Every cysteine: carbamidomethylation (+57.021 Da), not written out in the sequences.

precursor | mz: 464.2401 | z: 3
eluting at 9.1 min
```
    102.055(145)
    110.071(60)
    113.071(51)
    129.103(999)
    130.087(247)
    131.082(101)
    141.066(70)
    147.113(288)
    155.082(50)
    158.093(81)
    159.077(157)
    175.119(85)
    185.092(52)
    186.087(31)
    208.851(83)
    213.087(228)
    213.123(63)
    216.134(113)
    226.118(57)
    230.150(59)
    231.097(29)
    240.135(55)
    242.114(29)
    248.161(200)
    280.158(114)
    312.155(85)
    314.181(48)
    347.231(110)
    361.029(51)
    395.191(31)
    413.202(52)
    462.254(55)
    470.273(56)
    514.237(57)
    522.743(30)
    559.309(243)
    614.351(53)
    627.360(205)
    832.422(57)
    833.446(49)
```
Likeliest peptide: KESKEETPDVTK
Confidence in the match: 0.90
Could also be: n/a
Modified residues: none | Elemental formula: C58H99N15O24 | Calculated monoisotopic mass: 1389.6987 Da | Precursor error: -0.2 ppm | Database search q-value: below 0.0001 | Protein: Microtubule associated protein 1B (MAP1B, A0ABI7Y8G7) | Organism: Felis catus | Observed mass: 1389.698 Da | Residues whose order the peaks leave open: K1-T7
Identified fragments: {"imm. E": 102.055, "y1-H2O": 129.103, "y1-NH3": 130.087, "y1": 147.113, "a2": 230.150, "b2-H2O": 240.135, "y2": 248.161, "y5 2+": 280.158, "internal-PDV": 312.155, "y3": 347.231, "internal-TPDV": 413.202, "y4": 462.254, "b9-NH3 2+": 514.237, "b9 2+": 522.743, "y5": 559.309}

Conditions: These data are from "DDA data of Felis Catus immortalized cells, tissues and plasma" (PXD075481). Species sampled: Felis catus. Sample conditions: material: brain tissue; health: healthy. The sample was digested using trypsin. The measurements used Q Exactive HF as the mass spectrometer and HCD for fragmentation.